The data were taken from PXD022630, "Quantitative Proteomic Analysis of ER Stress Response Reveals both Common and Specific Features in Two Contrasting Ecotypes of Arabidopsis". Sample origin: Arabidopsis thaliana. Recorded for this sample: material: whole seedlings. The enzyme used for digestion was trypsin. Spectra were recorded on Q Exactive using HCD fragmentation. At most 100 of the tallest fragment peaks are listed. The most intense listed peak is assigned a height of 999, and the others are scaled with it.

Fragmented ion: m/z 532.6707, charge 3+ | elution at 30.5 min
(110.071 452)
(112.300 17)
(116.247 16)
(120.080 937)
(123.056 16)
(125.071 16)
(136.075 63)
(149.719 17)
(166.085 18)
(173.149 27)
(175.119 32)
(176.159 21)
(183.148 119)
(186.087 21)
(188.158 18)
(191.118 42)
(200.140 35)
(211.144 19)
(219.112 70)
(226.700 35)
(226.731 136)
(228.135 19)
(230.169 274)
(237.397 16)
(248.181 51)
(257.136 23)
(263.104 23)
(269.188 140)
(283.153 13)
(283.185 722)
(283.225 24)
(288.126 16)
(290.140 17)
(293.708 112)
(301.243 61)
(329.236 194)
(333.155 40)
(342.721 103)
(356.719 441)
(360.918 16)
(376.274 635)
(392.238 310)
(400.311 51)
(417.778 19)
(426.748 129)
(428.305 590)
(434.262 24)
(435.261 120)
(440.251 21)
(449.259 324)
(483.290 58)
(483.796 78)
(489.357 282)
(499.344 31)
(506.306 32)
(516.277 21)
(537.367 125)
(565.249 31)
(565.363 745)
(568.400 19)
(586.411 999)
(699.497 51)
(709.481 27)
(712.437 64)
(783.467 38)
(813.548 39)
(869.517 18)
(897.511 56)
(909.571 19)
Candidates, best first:
1) [TMT6plex]-VVHFANLPIK[TMT6plex]: almost certain
Formula: C71[13C]8H128N16[15N]2O16; Theoretical neutral mass: 1594.9965 Da; Precursor error: -3.9 ppm; Bonds covered: 9 of 9; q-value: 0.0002; Residues whose order the peaks leave open: none
Peak identities: 376.274 is y1; 489.357 is y2; 586.411 is y3; 293.708 is y3^2+; 699.497 is y4; 329.236 is b1; 428.305 is b2; 565.363 is b3; 283.185 is b3^2+; 712.437 is b4; 356.719 is b4^2+; 783.467 is b5; 392.238 is b5^2+; 897.511 is b6; 449.259 is b6^2+; 568.400 is y3-H2O; 440.251 is b6-H2O^2+; 301.243 is a1; 400.311 is a2; 537.367 is a3; 869.517 is a6; 183.148 is internal-LP-CO; 186.087 is internal-AN; 191.118 is internal-FA-CO; 200.140 is internal-NL-CO; 211.144 is internal-LP; 219.112 is internal-FA; 228.135 is internal-NL; 333.155 is internal-FAN; 110.071 is immonium H; 120.080 is immonium F; 230.169 is whole tag